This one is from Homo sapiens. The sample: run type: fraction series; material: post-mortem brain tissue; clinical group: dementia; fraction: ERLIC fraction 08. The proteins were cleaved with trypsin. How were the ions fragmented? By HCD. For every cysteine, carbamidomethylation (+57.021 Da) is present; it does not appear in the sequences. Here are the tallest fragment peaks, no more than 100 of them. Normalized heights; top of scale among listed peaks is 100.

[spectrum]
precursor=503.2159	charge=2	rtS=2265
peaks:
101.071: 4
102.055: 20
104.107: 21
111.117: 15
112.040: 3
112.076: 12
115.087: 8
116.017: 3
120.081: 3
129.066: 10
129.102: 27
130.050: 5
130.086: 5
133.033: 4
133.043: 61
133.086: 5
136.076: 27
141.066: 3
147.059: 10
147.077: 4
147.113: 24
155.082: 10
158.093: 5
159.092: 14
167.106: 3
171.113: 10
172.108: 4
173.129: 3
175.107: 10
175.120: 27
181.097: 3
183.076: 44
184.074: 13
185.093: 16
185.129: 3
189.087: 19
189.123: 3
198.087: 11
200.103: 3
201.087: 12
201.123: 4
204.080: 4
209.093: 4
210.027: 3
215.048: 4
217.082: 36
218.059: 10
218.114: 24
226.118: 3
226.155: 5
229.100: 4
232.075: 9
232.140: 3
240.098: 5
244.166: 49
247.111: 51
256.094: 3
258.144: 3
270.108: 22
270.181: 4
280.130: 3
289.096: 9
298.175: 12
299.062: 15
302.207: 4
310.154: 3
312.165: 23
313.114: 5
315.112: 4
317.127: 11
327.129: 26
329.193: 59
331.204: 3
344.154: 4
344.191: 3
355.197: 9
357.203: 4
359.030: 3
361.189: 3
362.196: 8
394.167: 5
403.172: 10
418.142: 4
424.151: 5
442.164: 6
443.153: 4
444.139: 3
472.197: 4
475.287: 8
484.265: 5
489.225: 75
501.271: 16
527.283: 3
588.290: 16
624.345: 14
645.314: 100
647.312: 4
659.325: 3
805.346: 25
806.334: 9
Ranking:
1. (ac)-SACGVCPGR	99%
Mods: acetylation on the N-terminus
Elemental formula: C38H64N14O14S2
Precursor mass error: +0.5 ppm
Matched intensity: 41%
Cleavages seen: 8 of 8
Species: Homo sapiens
Observed mass: 1004.417 Da
Marked peaks:
ion	m/z
y6	645.314
y4	489.225
imm(C(cam))	133.043
y3	329.193
b2-H2O	183.076
y1	175.120
y7	805.346
y3-NH3	312.165
a1	102.055
y5	588.290
b2	201.087
CGV internal	317.127
y7(2+)	403.172
ACG internal	289.096
b1	130.050
y1-NH3	158.093
y4-NH3	472.197
CPG internal	315.112
b4	418.142
y2	232.140